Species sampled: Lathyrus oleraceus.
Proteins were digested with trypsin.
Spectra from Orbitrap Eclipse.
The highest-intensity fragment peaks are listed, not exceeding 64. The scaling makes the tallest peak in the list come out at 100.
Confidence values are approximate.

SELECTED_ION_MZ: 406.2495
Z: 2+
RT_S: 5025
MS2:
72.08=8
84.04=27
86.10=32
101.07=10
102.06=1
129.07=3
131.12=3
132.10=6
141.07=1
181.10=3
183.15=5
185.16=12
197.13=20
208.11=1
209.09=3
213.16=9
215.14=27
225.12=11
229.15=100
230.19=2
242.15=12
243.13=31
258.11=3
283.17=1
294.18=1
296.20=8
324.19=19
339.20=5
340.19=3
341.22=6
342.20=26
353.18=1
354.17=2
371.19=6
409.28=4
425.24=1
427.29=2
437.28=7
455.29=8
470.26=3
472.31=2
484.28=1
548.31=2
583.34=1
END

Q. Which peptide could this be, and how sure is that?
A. ELVLQPL
Confidence in the match: 99%

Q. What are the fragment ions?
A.
- 229.15: y(2)
- 86.10: immonium L/I
- 243.13: b(2)
- 215.14: a(2)
- 84.04: immonium E-H2O
- 342.20: b(3)
- 324.19: b(3)-H2O
- 185.16: internal-LV-CO
- 242.15: internal-LQ
- 225.12: b(2)-H2O
- 101.07: immonium Q
- 213.16: internal-LV
- 455.29: b(4)
- 72.08: immonium V
- 437.28: b(4)-H2O
- 132.10: y(1)
- 341.22: internal-VLQ
- 339.20: y(3)-H2O
- 340.19: y(3)-NH3
- 427.29: a(4)
- 102.06: a(1)
- 583.34: b(5)

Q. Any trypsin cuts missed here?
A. No missed sites.

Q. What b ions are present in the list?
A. b2, b3, b4 and b5.

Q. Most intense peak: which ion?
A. The peak at m/z 229.15 comes from y(2), that is, the last 2 residues (PL), charge 1+.